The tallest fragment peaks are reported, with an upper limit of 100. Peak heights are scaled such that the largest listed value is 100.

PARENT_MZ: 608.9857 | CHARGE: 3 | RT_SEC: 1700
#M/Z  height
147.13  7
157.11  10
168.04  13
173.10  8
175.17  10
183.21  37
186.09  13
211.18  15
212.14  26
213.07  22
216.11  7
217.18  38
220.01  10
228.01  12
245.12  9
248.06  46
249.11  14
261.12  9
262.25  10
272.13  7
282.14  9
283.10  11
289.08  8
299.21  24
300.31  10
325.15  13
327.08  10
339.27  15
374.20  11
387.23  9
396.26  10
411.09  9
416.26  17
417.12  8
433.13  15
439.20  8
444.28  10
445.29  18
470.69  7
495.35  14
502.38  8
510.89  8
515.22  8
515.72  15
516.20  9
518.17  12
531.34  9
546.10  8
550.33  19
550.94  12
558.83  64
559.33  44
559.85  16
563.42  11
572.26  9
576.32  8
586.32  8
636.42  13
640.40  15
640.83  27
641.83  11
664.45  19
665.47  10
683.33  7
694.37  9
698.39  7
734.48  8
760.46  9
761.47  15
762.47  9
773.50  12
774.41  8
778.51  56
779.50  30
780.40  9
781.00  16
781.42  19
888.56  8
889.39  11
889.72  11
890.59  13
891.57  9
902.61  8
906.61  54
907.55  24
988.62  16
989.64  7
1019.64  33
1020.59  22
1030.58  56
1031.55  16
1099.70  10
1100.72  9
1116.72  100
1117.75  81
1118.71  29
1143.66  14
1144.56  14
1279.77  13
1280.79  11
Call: SC(cam)QGIYPLQNTFIRK, 99%
Molecular formula: C81H129N23O23S
Mass error: +0.0 ppm
Intensity explained: 44%
Cleavages seen: 11 of 14
Protein match: Small ribosomal subunit protein eS1 (CHLREDRAFT_168484, A8HS48)
Protein's organism: Chlamydomonas reinhardtii
Fragment annotation: 147.13: y1, 217.18: b4++, 220.01: a2, 248.06: b2, 416.26: y3, 433.13: b4, 515.22: b9-H2O++, 558.83: y9++, 563.42: y4, 572.26: b10-H2O++, 640.40: y10++, 664.45: y5, 665.47: y5 iso1, 760.46: y6-H2O, 761.47: y6-NH3, 762.47: y6-NH3 iso1, 778.51: y6, 779.50: y6 iso1, 906.61: y7, 907.55: y7 iso1, 1019.64: y8, 1020.59: y8 iso1, 1099.70: y9-NH3, 1100.72: y9-NH3 iso1, 1116.72: y9, 1117.75: y9 iso1, 1279.77: y10, 1280.79: y10 iso1

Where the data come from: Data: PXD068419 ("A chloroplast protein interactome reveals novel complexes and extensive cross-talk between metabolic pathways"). Organism(s): Chlamydomonas reinhardtii. Conditions of this sample: material: cells; genotype: expressing Venus-3xFLAG-tagged chloroplast protein; treatment: anti-FLAG affinity purification; medium: TP medium, air bubbling, 150 umol photons m-2 s-1 light; extract: FLAG pull-down eluate, in-gel tryptic digest. Cleavage enzyme: trypsin. These spectra were measured on Orbitrap Fusion Lumos. Fragment masses are of low resolution, good to about 0.5 m/z.